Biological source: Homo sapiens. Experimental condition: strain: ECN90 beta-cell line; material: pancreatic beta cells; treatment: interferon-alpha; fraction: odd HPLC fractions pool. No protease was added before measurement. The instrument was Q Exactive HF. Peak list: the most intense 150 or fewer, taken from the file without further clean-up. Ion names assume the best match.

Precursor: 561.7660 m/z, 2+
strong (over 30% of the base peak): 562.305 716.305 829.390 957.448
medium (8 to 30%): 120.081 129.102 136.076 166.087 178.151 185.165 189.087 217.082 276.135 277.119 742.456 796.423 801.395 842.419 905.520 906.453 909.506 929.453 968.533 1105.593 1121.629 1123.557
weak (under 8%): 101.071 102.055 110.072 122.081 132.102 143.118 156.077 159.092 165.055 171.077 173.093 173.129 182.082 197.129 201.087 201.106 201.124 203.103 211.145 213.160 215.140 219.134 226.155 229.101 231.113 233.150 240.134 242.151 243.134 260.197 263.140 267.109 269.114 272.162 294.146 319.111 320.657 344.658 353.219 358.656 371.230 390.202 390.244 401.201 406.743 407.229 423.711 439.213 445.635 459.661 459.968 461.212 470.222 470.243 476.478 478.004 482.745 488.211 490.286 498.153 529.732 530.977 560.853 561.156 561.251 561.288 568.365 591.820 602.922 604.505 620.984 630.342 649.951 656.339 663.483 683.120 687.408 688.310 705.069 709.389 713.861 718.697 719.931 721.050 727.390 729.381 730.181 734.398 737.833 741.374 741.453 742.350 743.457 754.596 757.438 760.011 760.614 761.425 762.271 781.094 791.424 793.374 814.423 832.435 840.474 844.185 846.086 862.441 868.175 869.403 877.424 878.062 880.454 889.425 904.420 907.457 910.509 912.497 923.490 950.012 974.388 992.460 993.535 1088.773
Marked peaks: y1 +F 166.09 | y2 +Q 294.15 | y3 +L 407.23 | y6 +RPM 791.42 | y7 +D 906.45 | b2 +SE 217.08 | b4 +DR 488.21 | b6 +PM 716.31 | b6++ 358.66 | b7 +L 829.39 | b8 +Q 957.45 | y2-H2O 276.14 | y2-NH3 277.12 | y3-NH3 390.20 | y7-NH3 889.43 | b8-H2O++ 470.22 | a2 189.09 | a6 688.31 | a7 801.40 | a8 929.45 | internal PM-CO 201.11 | internal PM 229.10 | internal LQ 242.15 | internal PMLQ 470.24 | Q immonium 101.07 | E immonium 102.06 | F immonium 120.08 | y7 isotope 907.46
Call: SEDRPMLQF, 99%
Molecular formula: C48H75N13O16S
Precursor mass error: -0.1 ppm
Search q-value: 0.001
Protein's organism: Homo sapiens
Observed mass: 1121.517 Da